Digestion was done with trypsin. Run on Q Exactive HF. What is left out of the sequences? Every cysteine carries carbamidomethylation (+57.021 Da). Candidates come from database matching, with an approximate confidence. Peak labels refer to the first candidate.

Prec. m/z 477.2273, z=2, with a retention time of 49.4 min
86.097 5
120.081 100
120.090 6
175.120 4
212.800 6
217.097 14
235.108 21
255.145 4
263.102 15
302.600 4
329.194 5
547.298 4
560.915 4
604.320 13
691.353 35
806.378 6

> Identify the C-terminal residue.
R (arginine).

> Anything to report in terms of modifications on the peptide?
No, nothing to report.

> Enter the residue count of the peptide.
A total of 9 residues.

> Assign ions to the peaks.
120.081 -> immonium F; 175.120 -> y1; 235.108 -> a2; 255.145 -> y2-NH3; 263.102 -> b2; 329.194 -> y3; 547.298 -> y5; 604.320 -> y6; 691.353 -> y7; 806.378 -> y8

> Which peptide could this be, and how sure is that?
FDSGAFGPR
Reliability: almost certain

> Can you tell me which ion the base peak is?
The peak at m/z 120.081 is assigned to immonium F, which represents the immonium ion of phenylalanine.